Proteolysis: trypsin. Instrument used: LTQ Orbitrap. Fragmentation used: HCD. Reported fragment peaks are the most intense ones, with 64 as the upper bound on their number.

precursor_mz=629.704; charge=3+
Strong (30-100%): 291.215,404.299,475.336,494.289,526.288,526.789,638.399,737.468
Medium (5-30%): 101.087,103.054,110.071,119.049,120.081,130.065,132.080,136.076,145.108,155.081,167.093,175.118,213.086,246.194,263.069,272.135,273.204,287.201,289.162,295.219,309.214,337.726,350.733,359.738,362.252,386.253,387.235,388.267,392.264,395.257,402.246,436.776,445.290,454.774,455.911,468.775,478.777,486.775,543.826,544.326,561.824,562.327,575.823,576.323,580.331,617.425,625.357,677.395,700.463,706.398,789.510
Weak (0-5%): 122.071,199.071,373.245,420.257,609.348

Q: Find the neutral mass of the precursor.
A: The neutral mass is 1886.090 Da, from (m/z − 1.00728) × 3.

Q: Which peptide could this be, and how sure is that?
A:
* [+144.1021]-K[+144.1021]TVTAM[+15.9949]DVVYALK[+144.1021], probability 99%

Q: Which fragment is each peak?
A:
* 136.076 = Imm-Y
* 145.108 = tag ion
* 263.069 = M[+15.9949]D internal
* 273.204 = y1-H2O
* 291.215 = y1
* 309.214 = b3++
* 350.733 = b4-H2O++
* 359.738 = b4++
* 386.253 = b5-H2O++
* 395.257 = b5++
* 404.299 = y2
* 468.775 = b6++
* 475.336 = y3
* 526.288 = b7++
* 526.789 = b7++ isotope
* 575.823 = b8++
* 617.425 = b3
* 625.357 = b9++
* 638.399 = y4
* 700.463 = b4-H2O
* 737.468 = y5
* 789.510 = b5

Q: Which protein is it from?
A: Histone H4 (H4C1, P62805), residues 80 to 92.

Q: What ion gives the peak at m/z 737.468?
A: You are looking at y5 at m/z 737.468, which corresponds to the last 5 residues (VYALK), charge 1+.

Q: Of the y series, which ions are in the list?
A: y1, y2, y3, y4 and y5.